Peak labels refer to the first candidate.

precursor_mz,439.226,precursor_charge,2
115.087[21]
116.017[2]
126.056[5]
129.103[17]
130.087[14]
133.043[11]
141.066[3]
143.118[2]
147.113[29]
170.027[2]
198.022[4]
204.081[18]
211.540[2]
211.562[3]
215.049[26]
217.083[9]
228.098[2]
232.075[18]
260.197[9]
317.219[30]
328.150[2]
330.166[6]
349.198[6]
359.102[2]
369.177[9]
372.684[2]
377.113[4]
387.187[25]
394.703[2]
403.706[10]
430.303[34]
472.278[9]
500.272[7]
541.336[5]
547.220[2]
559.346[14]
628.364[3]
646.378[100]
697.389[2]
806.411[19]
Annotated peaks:
- 129.103: y1-H2O
- 130.087: y1-NH3
- 133.043: C(cam) immonium
- 147.113: y1
- 204.081: a2
- 217.083: int(SE)
- 232.075: b2
- 260.197: y2
- 317.219: y3
- 330.166: int(SEL)
- 359.102: int(C(cam)SE-H2O)
- 377.113: int(C(cam)SE)
- 387.187: int(SELG)
- 394.703: y7-H2O^2
- 403.706: y7^2
- 430.303: y4
- 541.336: y5-H2O
- 559.346: y5
- 628.364: y6-H2O
- 646.378: y6
- 806.411: y7
What it could be:
  AC(cam)SELGIK (99%)
Mods: carbamidomethylation on C2
Formula: C36H64N10O13S
Theoretical neutral mass: 876.4375 Da
Bond coverage: 7 of 7
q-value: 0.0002
From protein: Pyruvate carboxylase (pycA, Q18CA4)
Protein positions: 23-30
Organism: Clostridioides difficile
Observed mass: 876.437 Da
Order not fixed by the main ion series: none

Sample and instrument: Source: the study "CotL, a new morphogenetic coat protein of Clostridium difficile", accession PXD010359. Sampled organism(s): Clostridioides difficile 630. Conditions of this sample: strain: 630; material: spores; extract: total spore proteins, urea 8 M. Cleaved with trypsin. Instrument used: Q Exactive HF. Fragmentation used: HCD.